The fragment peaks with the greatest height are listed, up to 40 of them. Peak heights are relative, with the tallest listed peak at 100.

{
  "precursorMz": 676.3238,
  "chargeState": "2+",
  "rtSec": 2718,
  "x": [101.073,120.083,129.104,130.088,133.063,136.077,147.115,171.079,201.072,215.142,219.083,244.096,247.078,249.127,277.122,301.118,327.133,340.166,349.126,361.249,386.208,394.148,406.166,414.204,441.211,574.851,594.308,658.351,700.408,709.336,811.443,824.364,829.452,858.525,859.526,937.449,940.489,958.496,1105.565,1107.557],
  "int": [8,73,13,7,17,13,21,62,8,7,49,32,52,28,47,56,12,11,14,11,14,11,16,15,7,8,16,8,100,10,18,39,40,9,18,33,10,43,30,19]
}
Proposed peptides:
#1 N[Deamidated]MFEEPNQTIK | 50%
#2 N[Deamidated]MFEEPNQTLK | 50%
These differ only by I and L, which have the same mass.
Observed mass: 1350.633 Da
What each peak is (top candidate):
- 700.41: y6
- 120.08: Imm-F
- 247.08: b2
- 219.08: a2
- 277.12: int(FE)
- 958.50: y8
- 829.45: y7
- 1105.57: y9
- 249.13: int(FE-CO)
- 147.12: y1
- 811.44: y7-H2O
- 406.17: int(FEE)
- 129.10: y1-H2O
- 340.17: int(PNQ)
- 361.25: y3
- 394.15: b3
- 940.49: y8-H2O
- 101.07: Imm-Q
- 130.09: y1-NH3
- 215.14: int(TI)

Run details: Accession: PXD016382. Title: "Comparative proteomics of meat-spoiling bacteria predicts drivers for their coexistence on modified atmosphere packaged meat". Recorded for this sample: material: bacterial cells; medium: meat simulation medium; time: exponential growth phase. The proteins had been digested by trypsin. Recorded with HCD fragmentation (instrument: Q Exactive HF-X).